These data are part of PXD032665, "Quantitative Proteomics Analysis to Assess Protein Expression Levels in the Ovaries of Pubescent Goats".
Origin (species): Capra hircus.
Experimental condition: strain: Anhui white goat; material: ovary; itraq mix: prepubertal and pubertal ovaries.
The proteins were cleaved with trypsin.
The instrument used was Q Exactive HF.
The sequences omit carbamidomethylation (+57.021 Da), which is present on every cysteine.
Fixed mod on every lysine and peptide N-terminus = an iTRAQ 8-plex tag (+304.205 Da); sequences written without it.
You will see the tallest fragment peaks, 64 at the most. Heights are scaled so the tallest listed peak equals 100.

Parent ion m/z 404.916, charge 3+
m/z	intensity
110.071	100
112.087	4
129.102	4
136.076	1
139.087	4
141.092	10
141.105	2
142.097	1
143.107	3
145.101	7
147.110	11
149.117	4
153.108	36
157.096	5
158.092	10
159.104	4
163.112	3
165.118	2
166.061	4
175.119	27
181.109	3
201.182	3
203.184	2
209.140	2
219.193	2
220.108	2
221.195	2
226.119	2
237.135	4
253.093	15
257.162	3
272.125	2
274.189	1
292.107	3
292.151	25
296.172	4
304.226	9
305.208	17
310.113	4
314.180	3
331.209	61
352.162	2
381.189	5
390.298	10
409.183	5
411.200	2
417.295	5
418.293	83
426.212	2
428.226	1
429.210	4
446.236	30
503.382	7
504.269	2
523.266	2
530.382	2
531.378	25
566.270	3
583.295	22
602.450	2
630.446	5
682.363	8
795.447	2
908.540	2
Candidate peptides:
1. LLVHDGVR - firm
Modified residues: only the fixed ones; Chemical formula: C47[13C]7H93N16[15N]O14; Theoretical neutral mass: 1211.7293 Da; Matched intensity: 75%; Bonds covered: 7 of 7; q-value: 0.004; Observed mass: 1211.726 Da; Order not fixed by the main ion series: none
Ions assigned:
110.071	100	imm. H
112.087	4	imm. R-NH3
129.102	4	int GV-CO
136.076	1	none
139.087	4	none
141.092	10	none
141.105	2	none
142.097	1	none
143.107	3	none
145.101	7	none
147.110	11	none
149.117	4	none
153.108	36	none
157.096	5	int GV
158.092	10	y1-NH3
159.104	4	none
163.112	3	none
165.118	2	none
166.061	4	none
175.119	27	y1
181.109	3	none
201.182	3	none
203.184	2	none
209.140	2	int VH-CO
219.193	2	none
220.108	2	none
221.195	2	none
226.119	2	none
237.135	4	int VH
253.093	15	int HD
257.162	3	y2-NH3
272.125	2	int DGV
274.189	1	y2
292.107	3	none
292.151	25	y5++
296.172	4	none
304.226	9	none
305.208	17	none
310.113	4	int HDG
314.180	3	y3-NH3
331.209	61	y3
352.162	2	int VHD
381.189	5	none
390.298	10	a1
409.183	5	int VHDG
411.200	2	none
417.295	5	none
418.293	83	b1
426.212	2	none
428.226	1	y4-H2O
429.210	4	y4-NH3
446.236	30	y4
503.382	7	a2
504.269	2	none
523.266	2	none
530.382	2	none
531.378	25	b2
566.270	3	y5-NH3
583.295	22	y5
602.450	2	a3
630.446	5	b3
682.363	8	y6
795.447	2	y7
908.540	2	none